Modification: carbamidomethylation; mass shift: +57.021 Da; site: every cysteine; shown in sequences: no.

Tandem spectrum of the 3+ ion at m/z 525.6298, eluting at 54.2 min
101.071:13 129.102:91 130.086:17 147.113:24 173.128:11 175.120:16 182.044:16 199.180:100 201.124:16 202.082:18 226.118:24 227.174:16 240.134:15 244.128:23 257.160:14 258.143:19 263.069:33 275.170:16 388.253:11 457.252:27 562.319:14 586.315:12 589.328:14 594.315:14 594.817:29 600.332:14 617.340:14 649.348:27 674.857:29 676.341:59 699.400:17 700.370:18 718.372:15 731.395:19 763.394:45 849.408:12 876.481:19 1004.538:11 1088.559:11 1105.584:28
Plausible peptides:
1. IIDKTQLNSSSLQK (prob. 0.99)
Modified residues: none | Theoretical neutral mass: 1573.8675 Da | Mass error: +0.0 ppm | Intensity explained: 68% | Bond coverage: 12 of 13 | From protein: Serine/threonine-protein kinase MARK2 (Mark2, Q05512) | Position in protein: 83-96 | Taxon: Mus musculus | Precursor neutral mass: 1573.868 Da
Assignments:
101.071  imm Q
129.102  y1-H2O
130.086  y1-NH3
147.113  y1
173.128  internal-SL-CO
199.180  a2
201.124  internal-SL
202.082  internal-NS
227.174  b2
244.128  internal-DK
257.160  y2-H2O
258.143  y2-NH3
275.170  y2
388.253  y3
562.319  y5
594.315  b11 2+
617.340  y11 2+
649.348  y6
674.857  y12 2+
699.400  b6
731.395  y13 2+
763.394  y7
876.481  y8
1004.538  y9
1088.559  y10-NH3
1105.584  y10

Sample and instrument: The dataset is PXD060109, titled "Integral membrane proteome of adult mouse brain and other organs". Source organism: Mus musculus. Sample details: genotype: wild type; material: forebrain; extract: integral membrane fraction (carbonate-extracted); time: adult. Digest: trypsin.